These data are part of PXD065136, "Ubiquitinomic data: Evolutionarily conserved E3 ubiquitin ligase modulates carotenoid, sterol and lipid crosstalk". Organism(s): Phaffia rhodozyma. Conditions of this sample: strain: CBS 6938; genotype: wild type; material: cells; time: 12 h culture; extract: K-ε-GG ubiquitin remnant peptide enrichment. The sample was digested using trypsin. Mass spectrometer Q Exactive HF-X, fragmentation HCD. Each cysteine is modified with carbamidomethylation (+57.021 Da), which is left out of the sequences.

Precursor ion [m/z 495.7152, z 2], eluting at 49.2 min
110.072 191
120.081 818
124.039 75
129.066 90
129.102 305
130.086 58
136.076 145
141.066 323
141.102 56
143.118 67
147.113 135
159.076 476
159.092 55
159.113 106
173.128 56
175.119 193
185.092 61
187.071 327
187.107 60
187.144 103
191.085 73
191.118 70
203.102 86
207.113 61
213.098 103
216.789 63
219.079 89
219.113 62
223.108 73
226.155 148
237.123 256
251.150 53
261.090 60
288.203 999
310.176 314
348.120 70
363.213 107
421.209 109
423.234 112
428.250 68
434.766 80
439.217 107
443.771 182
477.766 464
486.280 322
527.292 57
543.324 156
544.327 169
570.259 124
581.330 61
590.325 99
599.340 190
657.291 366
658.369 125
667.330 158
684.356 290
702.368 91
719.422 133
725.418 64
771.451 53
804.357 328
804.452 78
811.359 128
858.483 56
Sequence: GEFSMEYK
Probability: 99%
Modifications: none
Cleavages seen: 6 of 7
Taxon: Phaffia rhodozyma
Assigned peaks:
110.072 191 unknown
120.081 818 imm F
124.039 75 unknown
129.066 90 unknown
129.102 305 y1-H2O
130.086 58 y1-NH3
136.076 145 imm Y
141.066 323 unknown
141.102 56 unknown
143.118 67 unknown
147.113 135 y1
159.076 476 a2
159.092 55 unknown
159.113 106 unknown
173.128 56 unknown
175.119 193 unknown
185.092 61 unknown
187.071 327 b2
187.107 60 unknown
187.144 103 unknown
191.085 73 unknown
191.118 70 unknown
203.102 86 unknown
207.113 61 unknown
213.098 103 unknown
216.789 63 unknown
219.079 89 unknown
219.113 62 unknown
223.108 73 unknown
226.155 148 unknown
237.123 256 unknown
251.150 53 unknown
261.090 60 unknown
288.203 999 unknown
310.176 314 y2
348.120 70 SME internal
363.213 107 unknown
421.209 109 y3-H2O
423.234 112 unknown
428.250 68 unknown
434.766 80 unknown
439.217 107 y3
443.771 182 unknown
477.766 464 unknown
486.280 322 unknown
527.292 57 unknown
543.324 156 unknown
544.327 169 unknown
570.259 124 y4
581.330 61 unknown
590.325 99 unknown
599.340 190 unknown
657.291 366 y5
658.369 125 unknown
667.330 158 unknown
684.356 290 unknown
702.368 91 unknown
719.422 133 unknown
725.418 64 unknown
771.451 53 unknown
804.357 328 y6
804.452 78 unknown
811.359 128 unknown
858.483 56 unknown